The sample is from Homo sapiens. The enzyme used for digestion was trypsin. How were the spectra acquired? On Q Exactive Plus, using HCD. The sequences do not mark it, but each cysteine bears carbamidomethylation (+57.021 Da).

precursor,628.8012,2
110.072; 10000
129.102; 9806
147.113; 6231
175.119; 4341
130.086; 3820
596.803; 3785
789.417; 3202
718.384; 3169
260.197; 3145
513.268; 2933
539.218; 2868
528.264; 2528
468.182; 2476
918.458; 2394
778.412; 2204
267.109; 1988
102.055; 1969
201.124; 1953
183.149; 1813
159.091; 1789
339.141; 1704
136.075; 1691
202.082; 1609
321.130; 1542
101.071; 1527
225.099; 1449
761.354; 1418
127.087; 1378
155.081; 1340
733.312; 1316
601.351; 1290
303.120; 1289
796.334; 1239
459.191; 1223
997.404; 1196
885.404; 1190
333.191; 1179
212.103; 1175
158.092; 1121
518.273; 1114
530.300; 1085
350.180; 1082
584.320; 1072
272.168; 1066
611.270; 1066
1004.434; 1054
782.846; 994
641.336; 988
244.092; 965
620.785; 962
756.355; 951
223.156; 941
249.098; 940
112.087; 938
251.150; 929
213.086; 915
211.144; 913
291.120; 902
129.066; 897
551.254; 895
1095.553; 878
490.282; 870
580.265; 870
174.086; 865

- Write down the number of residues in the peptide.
  It contains 11 residues.

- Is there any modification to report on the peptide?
  No, there is none to report.

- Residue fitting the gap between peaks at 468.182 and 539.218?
  The spacing of 71.036 matches alanine (A), whose residue mass is 71.037.

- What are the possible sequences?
  NSHEAPMTEIK, probability 99%

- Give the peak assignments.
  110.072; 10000 imm H
129.102; 9806 y1-H2O
147.113; 6231 y1
175.119; 4341 ?
130.086; 3820 y1-NH3
596.803; 3785 ?
789.417; 3202 y7
718.384; 3169 y6
260.197; 3145 y2
513.268; 2933 ?
539.218; 2868 b5
528.264; 2528 y9++
468.182; 2476 b4
918.458; 2394 y8
778.412; 2204 ?
267.109; 1988 ?
102.055; 1969 imm E
201.124; 1953 ?
183.149; 1813 ?
159.091; 1789 ?
339.141; 1704 b3
136.075; 1691 ?
202.082; 1609 b2
321.130; 1542 b3-H2O
101.071; 1527 ?
225.099; 1449 ?
761.354; 1418 ?
127.087; 1378 ?
155.081; 1340 ?
733.312; 1316 ?
601.351; 1290 ?
303.120; 1289 ?
796.334; 1239 ?
459.191; 1223 int PMTE
997.404; 1196 b9
885.404; 1190 ?
333.191; 1179 ?
212.103; 1175 ?
158.092; 1121 ?
518.273; 1114 ?
530.300; 1085 ?
350.180; 1082 ?
584.320; 1072 ?
272.168; 1066 ?
611.270; 1066 ?
1004.434; 1054 ?
782.846; 994 ?
641.336; 988 ?
244.092; 965 ?
620.785; 962 ?
756.355; 951 ?
223.156; 941 ?
249.098; 940 ?
112.087; 938 ?
251.150; 929 ?
213.086; 915 ?
211.144; 913 ?
291.120; 902 ?
129.066; 897 ?
551.254; 895 ?
1095.553; 878 ?
490.282; 870 y4
580.265; 870 ?
174.086; 865 a2

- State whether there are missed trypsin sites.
  No missed cleavages.

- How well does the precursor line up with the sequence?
  Calculated m/z 628.8006 implies an error of +0.9 ppm.